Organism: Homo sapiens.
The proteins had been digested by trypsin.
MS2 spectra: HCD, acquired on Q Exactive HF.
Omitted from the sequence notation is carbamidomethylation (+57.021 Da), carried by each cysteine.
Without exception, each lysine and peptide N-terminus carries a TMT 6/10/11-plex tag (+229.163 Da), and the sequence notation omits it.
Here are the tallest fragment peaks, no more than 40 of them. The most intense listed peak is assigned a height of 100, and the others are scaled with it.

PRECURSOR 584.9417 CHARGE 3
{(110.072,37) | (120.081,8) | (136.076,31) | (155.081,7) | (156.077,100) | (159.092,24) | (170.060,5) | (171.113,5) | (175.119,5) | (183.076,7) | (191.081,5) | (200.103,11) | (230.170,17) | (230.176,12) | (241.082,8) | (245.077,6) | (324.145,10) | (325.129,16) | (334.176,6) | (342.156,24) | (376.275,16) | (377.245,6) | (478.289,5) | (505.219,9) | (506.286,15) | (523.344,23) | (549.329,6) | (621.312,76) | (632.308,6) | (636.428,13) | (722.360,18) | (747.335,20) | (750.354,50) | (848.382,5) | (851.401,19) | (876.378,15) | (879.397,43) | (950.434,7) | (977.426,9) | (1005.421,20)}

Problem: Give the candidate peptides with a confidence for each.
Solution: FEDEEAQAVYWH
Assignment confidence: 0.99

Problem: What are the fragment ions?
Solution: imm(H) at 110.072, imm(F) at 120.081, imm(Y) at 136.076, y1 at 156.077, imm(W) at 159.092, int AV at 171.113, int AQ at 200.103, intact tag at 230.170, int ED at 245.077, y2-H2O at 324.145, int AVY at 334.176, y2 at 342.156, b1 at 377.245, a2 at 478.289, y3 at 505.219, b2 at 506.286, b3 at 621.312, a4 at 722.360, b4 at 750.354, a5 at 851.401, b5 at 879.397, b6 at 950.434

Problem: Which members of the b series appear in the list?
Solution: b1, b2, b3, b4, b5 and b6.

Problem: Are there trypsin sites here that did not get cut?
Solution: No, none.